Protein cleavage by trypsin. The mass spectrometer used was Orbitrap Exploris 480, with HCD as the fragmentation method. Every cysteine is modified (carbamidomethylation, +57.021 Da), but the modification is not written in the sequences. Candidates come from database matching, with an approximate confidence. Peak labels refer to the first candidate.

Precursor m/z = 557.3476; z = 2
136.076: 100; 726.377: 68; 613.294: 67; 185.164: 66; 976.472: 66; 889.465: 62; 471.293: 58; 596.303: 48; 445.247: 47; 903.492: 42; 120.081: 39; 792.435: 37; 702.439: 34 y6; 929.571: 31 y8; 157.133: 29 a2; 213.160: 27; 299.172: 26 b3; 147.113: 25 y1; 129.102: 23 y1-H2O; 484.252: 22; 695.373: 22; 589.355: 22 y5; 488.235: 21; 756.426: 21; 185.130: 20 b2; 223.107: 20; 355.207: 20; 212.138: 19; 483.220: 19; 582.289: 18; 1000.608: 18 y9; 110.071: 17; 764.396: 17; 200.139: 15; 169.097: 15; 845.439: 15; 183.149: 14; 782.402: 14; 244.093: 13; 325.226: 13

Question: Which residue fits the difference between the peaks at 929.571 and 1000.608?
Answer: The residue matching the gap of 71.037 is alanine (A), residue mass 71.037.

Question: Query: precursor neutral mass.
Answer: Neutral mass: 1112.681 Da; formula: (m/z − 1.00728) × 2.

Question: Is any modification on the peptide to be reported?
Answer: Negative.

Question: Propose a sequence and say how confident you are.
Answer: LANLLLSEIK
P(correct): 0.99

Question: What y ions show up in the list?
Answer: y1, y5, y6, y8 and y9.

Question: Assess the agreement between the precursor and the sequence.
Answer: Against the calculated m/z of 557.3475, the error is +0.1 ppm.

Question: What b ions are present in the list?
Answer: b2 and b3.